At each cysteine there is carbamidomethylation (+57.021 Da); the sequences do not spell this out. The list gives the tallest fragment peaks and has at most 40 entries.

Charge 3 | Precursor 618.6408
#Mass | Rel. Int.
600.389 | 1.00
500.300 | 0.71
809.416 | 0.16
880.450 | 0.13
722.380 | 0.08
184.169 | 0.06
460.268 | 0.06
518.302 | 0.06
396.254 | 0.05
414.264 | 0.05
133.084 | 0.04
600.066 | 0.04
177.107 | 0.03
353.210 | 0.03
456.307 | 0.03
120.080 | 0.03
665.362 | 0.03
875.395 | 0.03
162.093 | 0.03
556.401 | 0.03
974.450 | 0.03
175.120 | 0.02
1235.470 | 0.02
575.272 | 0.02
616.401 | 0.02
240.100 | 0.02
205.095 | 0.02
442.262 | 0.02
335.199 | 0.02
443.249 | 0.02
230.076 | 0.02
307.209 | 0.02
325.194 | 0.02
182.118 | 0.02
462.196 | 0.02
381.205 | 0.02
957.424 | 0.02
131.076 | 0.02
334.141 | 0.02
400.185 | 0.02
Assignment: GFEQIADNVASGFETIR [99%]
Modified residues: none; Formula: C81H124N22O28; Monoisotopic mass: 1852.8955 Da; Precursor error: +2.7 ppm; Matched intensity: 22%; Cleavages seen: 11 of 16
Explained peaks: y1 +R = 175.120 | y4 +ETI = 518.302 | y5 +F = 665.362 | y6 +G = 722.380 | y7 +S = 809.416 | y8 +A = 880.450 | b2 +GF = 205.095 | b3 +E = 334.141 | b4 +Q = 462.196 | b5 +I = 575.272 | b8 +ADN = 875.395 | b9 +V = 974.450 | b9-NH3 = 957.424 | int ADNV = 400.185 | immonium F = 120.080

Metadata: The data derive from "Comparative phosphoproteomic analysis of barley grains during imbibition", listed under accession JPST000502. Sample details: organism: Hordeum vulgare; strain: Golden Promise; material: embryo; extract: phosphopeptide enrichment (HAMMOC, titania). Digestion protease: trypsin. Note that the instrument was TripleTOF 5600.